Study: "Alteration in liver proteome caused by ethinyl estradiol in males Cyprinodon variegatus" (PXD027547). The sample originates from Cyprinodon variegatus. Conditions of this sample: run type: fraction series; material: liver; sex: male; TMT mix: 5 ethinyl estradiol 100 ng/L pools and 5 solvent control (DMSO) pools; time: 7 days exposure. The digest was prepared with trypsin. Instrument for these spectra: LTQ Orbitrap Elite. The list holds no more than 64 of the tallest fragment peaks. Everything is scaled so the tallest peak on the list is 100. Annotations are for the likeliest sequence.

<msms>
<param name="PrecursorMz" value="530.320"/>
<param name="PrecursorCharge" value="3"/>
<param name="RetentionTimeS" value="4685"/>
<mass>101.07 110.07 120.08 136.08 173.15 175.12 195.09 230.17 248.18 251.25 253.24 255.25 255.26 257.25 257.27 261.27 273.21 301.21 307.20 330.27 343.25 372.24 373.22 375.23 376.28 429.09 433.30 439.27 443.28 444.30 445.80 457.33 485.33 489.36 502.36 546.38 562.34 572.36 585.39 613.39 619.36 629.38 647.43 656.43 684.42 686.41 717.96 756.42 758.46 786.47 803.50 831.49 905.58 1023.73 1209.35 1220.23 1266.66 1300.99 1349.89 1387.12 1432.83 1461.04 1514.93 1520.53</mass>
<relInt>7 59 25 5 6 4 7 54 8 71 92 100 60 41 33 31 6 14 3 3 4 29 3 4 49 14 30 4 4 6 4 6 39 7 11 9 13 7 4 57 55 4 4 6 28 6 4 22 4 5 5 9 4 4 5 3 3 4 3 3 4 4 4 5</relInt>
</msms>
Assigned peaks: {"376.28": "y1 +K[TMT6plex]", "489.36": "y2 +I", "546.38": "y3 +G", "647.43": "y4 +T", "343.25": "b1 +[TMT6plex]-I", "444.30": "b2 +T", "572.36": "b4 +AG", "629.38": "b5 +G", "686.41": "b6 +G", "758.46": "y5-NH3", "101.07": "immonium Q", "230.17": "whole tag"}
Top candidate: [TMT6plex]-ITAGGGQQTGIK[TMT6plex]
Confidence: fairly confident
Mods: a TMT 6/10/11-plex tag on the N-terminus and a TMT 6/10/11-plex tag on K12 | Monoisotopic mass: 1587.9350 Da | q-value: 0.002